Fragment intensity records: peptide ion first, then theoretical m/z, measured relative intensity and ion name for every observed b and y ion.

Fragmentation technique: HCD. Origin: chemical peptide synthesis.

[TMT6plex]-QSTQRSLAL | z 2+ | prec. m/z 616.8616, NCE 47
132.102	38	y1
203.139	34	y2
358.229	100	b1
394.735	2	y7(2+)
415.738	45	b5(2+)
445.261	94	b2
459.254	16	b6(2+)
515.796	6	b7(2+)
546.308	70	b3
551.314	4	b8(2+)
559.356	9	y5
674.367	40	b4
687.415	6	y6
788.462	9	y7
830.468	3	b5
875.495	15	y8
917.500	5	b6
1030.584	3	b7

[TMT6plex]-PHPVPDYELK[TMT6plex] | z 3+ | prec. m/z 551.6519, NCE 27
232.645	2	b2(2+)
281.171	6	b3(2+)
330.705	34	b4(2+)
376.276	19	y1
391.237	1	y4(2+)
436.745	7	b6(2+)
464.282	23	b2
489.360	24	y2
497.276	100	y6(2+)
518.277	4	b7(2+)
561.335	3	b3
582.798	10	b8(2+)
595.337	2	y8(2+)
618.402	12	y3
639.340	2	b9(2+)
660.403	70	b4
781.466	12	y4
872.483	1	b6
896.493	6	y5
993.545	26	y6

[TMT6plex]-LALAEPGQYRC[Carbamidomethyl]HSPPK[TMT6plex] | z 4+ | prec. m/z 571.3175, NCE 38
237.168	15	y2(2+)
285.694	24	y3(2+)
343.254	8	b1
376.276	38	y1
414.291	17	b2
473.328	100	y2
519.272	4	y11(3+)
527.375	29	b3
562.286	3	y12(3+)
570.381	21	y3
598.413	30	b4
637.337	3	y8(2+)
657.413	3	y4
664.880	3	b10(2+)
701.367	3	y9(2+)
727.455	24	b5
729.877	6	y10(2+)
744.895	4	b11(2+)
778.404	20	y11(2+)
813.425	4	b12(2+)
856.941	3	b13(2+)

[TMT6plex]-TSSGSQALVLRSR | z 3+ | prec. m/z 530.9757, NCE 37
175.119	79	y1
262.151	32	y2
266.172	6	y4(2+)
315.706	15	y5(2+)
331.218	24	b1
372.248	20	y6(2+)
407.767	19	y7(2+)
418.252	27	y3
471.796	10	y8(2+)
505.282	30	b3
515.312	52	y9(2+)
543.823	14	y10(2+)
562.303	100	b4
630.405	44	y5
630.855	48	y12(2+)
649.335	88	b5
665.388	24	b11(2+)
708.904	45	b12(2+)
743.489	24	y6
777.394	75	b6
814.526	20	y7
848.431	90	b7
942.584	2	y8
961.515	22	b8
1060.584	6	b9
1086.638	4	y10
1173.670	4	y11
1260.702	2	y12

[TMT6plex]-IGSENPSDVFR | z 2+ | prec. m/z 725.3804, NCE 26
175.119	34	y1
322.187	6	y2
343.254	38	b1
400.276	9	b2
421.256	100	y3
487.308	7	b3
536.283	3	y4
616.350	28	b4
623.315	2	y5
720.367	18	y6
730.393	48	b5
827.446	1	b6
834.410	25	y7
914.478	6	b7
963.453	6	y8
1029.505	100	b8
1050.485	9	y9
1107.506	60	y10
1128.573	22	b9
1275.642	21	b10

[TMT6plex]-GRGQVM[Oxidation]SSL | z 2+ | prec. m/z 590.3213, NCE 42
132.102	51	y1
219.134	100	y2
287.192	6	b1
314.690	52	b4(2+)
364.224	48	b5(2+)
437.742	19	b6(2+)
443.293	10	b2
481.258	8	b7(2+)
500.314	39	b3
524.774	8	b8(2+)
628.373	17	b4
727.441	12	b5
874.477	3	b6
961.509	31	b7

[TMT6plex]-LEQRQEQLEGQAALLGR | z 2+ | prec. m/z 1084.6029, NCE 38
175.119	63	y1
232.140	21	y2
343.254	34	b1
345.224	16	y3
458.309	13	y4
472.297	37	b2
529.346	15	y5
627.854	5	b8(2+)
692.375	20	b9(2+)
720.886	9	b10(2+)
728.441	8	y7
756.457	15	b4
784.929	74	y14(2+)
785.463	89	y8
820.434	74	b12(2+)
848.958	74	y15(2+)
855.952	100	b13(2+)
884.515	4	b5
912.494	50	b14(2+)
913.479	9	y16(2+)
914.505	14	y9
969.036	12	b15(2+)
997.547	18	b16(2+)
1013.558	26	b6
1027.589	11	y10
1141.616	8	b7
1155.648	27	y11
1284.691	10	y12
1383.743	20	b9
1412.749	12	y13

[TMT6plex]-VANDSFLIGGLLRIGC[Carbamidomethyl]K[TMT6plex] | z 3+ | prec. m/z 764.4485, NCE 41
329.239	92	b1
376.276	50	y1
400.276	36	b2
514.319	21	b3
593.328	62	y3
601.866	17	y9(2+)
629.346	85	b4
706.412	50	y4
716.378	62	b5
793.467	12	b13(2+)
832.000	63	y13(2+)
863.446	100	b6
976.530	54	b7
982.053	38	y16(2+)
1202.724	32	y9
1315.808	18	y10
1428.892	13	y11

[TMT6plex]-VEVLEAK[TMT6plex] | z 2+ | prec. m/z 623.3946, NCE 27
329.239	98	b1
376.276	41	y1
447.313	100	y2
458.281	96	b2
459.279	10	y6(2+)
557.350	75	b3
576.355	66	y3
670.434	56	b4
689.440	91	y4
788.508	57	y5
799.476	67	b5
870.513	23	b6
917.551	82	y6

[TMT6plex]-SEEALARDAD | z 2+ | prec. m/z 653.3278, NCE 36
205.082	7	y2
317.202	11	b1
320.109	3	y3
446.245	18	b2
476.210	5	y4
493.777	22	b7(2+)
551.291	100	b8(2+)
575.287	23	b3
586.809	25	b9(2+)
646.325	47	b4
660.331	6	y6
731.368	20	y7
759.409	44	b5
830.446	19	b6
860.411	14	y8
989.453	8	y9

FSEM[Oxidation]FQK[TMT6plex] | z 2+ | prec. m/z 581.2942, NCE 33
235.108	14	b2
376.276	100	y1
399.723	19	y4(2+)
464.244	1	y5(2+)
504.334	92	y2
507.760	3	y6(2+)
511.186	14	b4
651.403	100	y3
658.254	3	b5
798.438	17	y4
927.481	6	y5
1014.513	3	y6

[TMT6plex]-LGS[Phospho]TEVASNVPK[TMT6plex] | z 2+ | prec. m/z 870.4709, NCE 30
343.254	10	b1
376.276	9	y1
400.276	9	b2
473.328	100	y2
567.274	1	b3
572.397	8	y3
686.440	5	y4
773.472	9	y5
797.364	5	b5
844.509	13	y6
896.433	6	b6
943.577	5	y7
967.470	2	b7
1072.620	3	y8
1168.545	3	b9
1173.668	6	y9
1267.613	6	b10

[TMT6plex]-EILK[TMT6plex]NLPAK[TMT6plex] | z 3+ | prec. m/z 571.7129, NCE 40
272.686	3	y3(2+)
359.213	37	b1
376.276	33	y1
386.250	3	y5(2+)
447.313	13	y2
471.823	19	b4(2+)
472.297	28	b2
528.845	57	b5(2+)
544.366	100	y3
564.879	8	y6(2+)
585.381	45	b3
621.421	8	y7(2+)
633.913	2	b7(2+)
657.450	17	y4
669.431	8	b8(2+)
677.963	10	y8(2+)
771.493	20	y5
942.639	3	b4
1056.682	9	b5
1128.750	1	y6
1169.766	4	b6